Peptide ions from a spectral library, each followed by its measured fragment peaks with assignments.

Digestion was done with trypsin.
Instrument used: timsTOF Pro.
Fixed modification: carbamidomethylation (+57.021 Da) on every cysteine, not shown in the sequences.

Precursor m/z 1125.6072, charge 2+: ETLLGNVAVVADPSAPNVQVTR
316.162 : 0.04
402.248 : 0.03
403.244 : 0.02
424.219 : 0.02
461.245 : 0.02
466.270 : 0.02
467.216 : 0.12
467.230 : 0.03
484.225 : 0.03
494.299 : 0.03
502.309 : 0.02
503.290 : 0.07 = y_4+
515.241 : 0.02
540.309 : 0.02
540.349 : 0.02
542.311 : 0.02
558.303 : 0.03
559.301 : 0.06
569.288 : 0.03
572.346 : 0.02
595.270 : 0.02
600.392 : 0.03
602.351 : 0.03 = y_5+
605.324 : 0.02
609.333 : 0.04
609.422 : 0.02
611.304 : 0.05 = b_6-NH3+
628.333 : 0.03 = b_6+
629.374 : 0.02
667.422 : 0.04
669.379 : 0.02
680.296 : 0.03
692.370 : 0.02
700.402 : 0.02
706.316 : 0.03
710.373 : 0.12 = b_7-NH3+
727.401 : 0.20 = b_7+
751.428 : 0.08
758.452 : 0.03
771.279 : 0.02
780.436 : 0.09 = b_8-H2O+
781.404 : 0.08 = b_8-NH3+
782.884 : 0.03
798.437 : 0.06 = b_8+
810.350 : 0.03
813.462 : 0.30 = y_7+
826.469 : 0.02
831.352 : 0.02
831.495 : 0.06
870.512 : 0.02
879.481 : 0.14 = b_9-H2O+
884.514 : 0.02
897.503 : 0.28 = b_9+
898.058 : 0.03
901.522 : 0.03
906.563 : 0.02
934.454 : 0.03
941.428 : 0.02
942.970 : 0.03
954.017 : 0.02 = y_19++
959.467 : 0.03
968.457 : 0.02
971.554 : 0.07
972.535 : 0.04
973.541 : 0.05
978.550 : 0.07 = b_10-H2O+
996.572 : 0.17 = b_10+
998.443 : 0.02
1003.521 : 0.02
1011.480 : 0.03
1022.559 : 0.02
1042.020 : 0.02
1061.085 : 0.03 = y_21++
1061.392 : 0.03
1067.584 : 0.34
1067.689 : 0.03
1116.505 : 0.02
1117.135 : 0.03
1117.560 : 0.02
1118.022 : 0.04
1118.857 : 0.02
1127.678 : 0.02
1133.476 : 0.02
1183.608 : 0.09 = y_11+
1183.837 : 0.04
1184.621 : 0.18
1243.609 : 0.06
1254.282 : 0.02
1254.647 : 0.13 = y_12+
1313.734 : 0.02
1316.692 : 0.05
1332.573 : 0.02
1333.594 : 0.02
1353.703 : 0.29 = y_13+
1437.751 : 0.02 = b_15+
1452.756 : 0.03 = y_14+
1523.830 : 0.03 = y_15+
2232.201 : 0.08
2249.116 : 0.52
2250.211 : 1.00 = precursor+
Reliability: high, 99%